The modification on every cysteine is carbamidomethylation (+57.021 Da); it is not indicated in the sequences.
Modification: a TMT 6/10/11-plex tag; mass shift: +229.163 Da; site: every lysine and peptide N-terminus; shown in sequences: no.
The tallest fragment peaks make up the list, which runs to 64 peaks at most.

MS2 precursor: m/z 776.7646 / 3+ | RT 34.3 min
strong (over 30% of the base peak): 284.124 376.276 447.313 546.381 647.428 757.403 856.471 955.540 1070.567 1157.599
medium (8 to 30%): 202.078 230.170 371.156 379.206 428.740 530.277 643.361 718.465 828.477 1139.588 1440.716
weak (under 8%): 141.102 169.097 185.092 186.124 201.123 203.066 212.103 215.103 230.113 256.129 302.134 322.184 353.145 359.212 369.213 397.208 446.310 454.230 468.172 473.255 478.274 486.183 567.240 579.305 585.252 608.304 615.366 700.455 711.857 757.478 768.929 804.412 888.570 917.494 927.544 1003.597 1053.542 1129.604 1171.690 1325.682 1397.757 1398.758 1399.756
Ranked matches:
- ENGINVVDSPADIGATVAK	0.99
Elemental formula: C95[13C]8H172N24[15N]2O34 | Theoretical neutral mass: 2327.2738 Da | Mass error: -0.8 ppm | Matched intensity: 86% | Bonds covered: 16 of 18 | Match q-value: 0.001 | Order taken from the database: P10-A11, I13-G14
Peak identities:
mz,ion
141.10,internal-PA-CO
169.10,internal-PA
185.09,internal-SP
201.12,internal-TV
203.07,internal-DS
212.10,internal-GAT-H2O
215.10,internal-VD
230.11,internal-GAT
230.17,cleaved tag
256.13,internal-SPA
284.12,internal-PAD
302.13,internal-VDS
359.21,b(1)
371.16,internal-DSPA
376.28,y(1)
397.21,internal-PADI
447.31,y(2)
454.23,internal-PADIG
473.26,b(2)
530.28,b(3)
546.38,y(3)
615.37,a(4)
643.36,b(4)
647.43,y(4)
700.46,y(5)-H2O
718.47,y(5)
757.40,b(5)
757.48,y(6)-H2O
828.48,a(6)
856.47,b(6)
888.57,y(7)
927.54,a(7)
955.54,b(7)
1003.60,y(8)
1053.54,b(8)-NH3
1070.57,b(8)
1129.60,a(9)
1139.59,b(9)-H2O
1157.60,b(9)
1171.69,y(10)
1325.68,b(11)
1440.72,b(12)

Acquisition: Organism: Chryseobacterium sp. P567. Sample details: strain: WX1; material: cells; time: 24 h; medium: doxycycline degradation medium. Digestion of the proteins employed trypsin. Mass spectrometer: Orbitrap Exploris 480. Fragmentation method: HCD.